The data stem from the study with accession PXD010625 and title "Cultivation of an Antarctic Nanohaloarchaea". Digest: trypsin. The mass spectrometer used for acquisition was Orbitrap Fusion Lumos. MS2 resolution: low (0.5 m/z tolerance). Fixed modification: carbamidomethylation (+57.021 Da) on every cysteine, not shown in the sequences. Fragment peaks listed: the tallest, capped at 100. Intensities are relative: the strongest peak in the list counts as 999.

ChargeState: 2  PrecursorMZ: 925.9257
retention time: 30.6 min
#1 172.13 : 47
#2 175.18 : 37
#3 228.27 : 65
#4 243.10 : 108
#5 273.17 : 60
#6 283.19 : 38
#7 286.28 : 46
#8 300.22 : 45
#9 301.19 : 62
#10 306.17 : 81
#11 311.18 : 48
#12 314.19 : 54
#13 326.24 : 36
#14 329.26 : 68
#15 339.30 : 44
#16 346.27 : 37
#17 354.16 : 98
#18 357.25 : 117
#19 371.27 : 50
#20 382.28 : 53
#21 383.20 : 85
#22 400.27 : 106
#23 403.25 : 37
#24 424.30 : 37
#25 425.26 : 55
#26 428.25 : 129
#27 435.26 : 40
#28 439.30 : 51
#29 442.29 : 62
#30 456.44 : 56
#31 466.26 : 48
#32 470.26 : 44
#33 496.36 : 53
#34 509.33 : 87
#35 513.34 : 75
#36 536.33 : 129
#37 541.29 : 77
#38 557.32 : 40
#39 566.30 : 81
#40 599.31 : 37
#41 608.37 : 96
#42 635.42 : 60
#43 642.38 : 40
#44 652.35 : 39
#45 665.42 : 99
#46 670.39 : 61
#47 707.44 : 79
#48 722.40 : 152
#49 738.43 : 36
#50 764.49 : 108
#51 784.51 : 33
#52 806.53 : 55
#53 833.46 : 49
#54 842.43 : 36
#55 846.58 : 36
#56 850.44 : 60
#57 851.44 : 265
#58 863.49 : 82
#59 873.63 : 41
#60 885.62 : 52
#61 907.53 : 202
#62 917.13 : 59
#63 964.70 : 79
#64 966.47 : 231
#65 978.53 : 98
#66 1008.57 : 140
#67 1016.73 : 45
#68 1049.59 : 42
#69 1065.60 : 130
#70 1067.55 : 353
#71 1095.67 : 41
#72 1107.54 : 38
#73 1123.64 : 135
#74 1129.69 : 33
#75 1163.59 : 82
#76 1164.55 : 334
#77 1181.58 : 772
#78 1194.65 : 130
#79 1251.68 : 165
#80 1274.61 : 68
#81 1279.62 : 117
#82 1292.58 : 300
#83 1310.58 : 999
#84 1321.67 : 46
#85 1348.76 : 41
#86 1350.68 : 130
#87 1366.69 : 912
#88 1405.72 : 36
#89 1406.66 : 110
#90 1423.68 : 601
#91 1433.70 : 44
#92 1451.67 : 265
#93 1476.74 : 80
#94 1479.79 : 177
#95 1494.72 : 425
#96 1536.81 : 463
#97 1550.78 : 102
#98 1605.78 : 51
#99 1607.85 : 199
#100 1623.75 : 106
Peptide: AGVEALENTDESVTEMR, probability 0.99
PTMs: none
Theoretical neutral mass: 1849.8364 Da
Precursor mass error: +0.3 ppm
Explained intensity: 51%
Backbone bonds with an ion: 14 of 16
Residues the ladder does not order: A1-V3
Identified fragments: 175.18 = y1 | 306.17 = y2 | 435.26 = y3 | 536.33 = y4 | 635.42 = y5 | 722.40 = y6 | 851.44 = y7 | 966.47 = y8 | 1067.55 = y9 | 1181.58 = y10 | 1310.58 = y11 | 1423.68 = y12 | 1494.72 = y13 | 1623.75 = y14 | 228.27 = b3 | 357.25 = b4 | 428.25 = b5 | 541.29 = b6 | 670.39 = b7 | 784.51 = b8 | 885.62 = b9 | 1129.69 = b11 | 833.46 = y7-18 | 1049.59 = y9-18 | 1163.59 = y10-18 | 1164.55 = y10-17 | 1292.58 = y11-18 | 1405.72 = y12-18 | 1406.66 = y12-17 | 1476.74 = y13-18 | 1605.78 = y14-18 | 339.30 = b4-18 | 652.35 = b7-18 | 329.26 = a4 | 400.27 = a5 | 513.34 = a6 | 642.38 = a7 | 917.13 = prec-18^2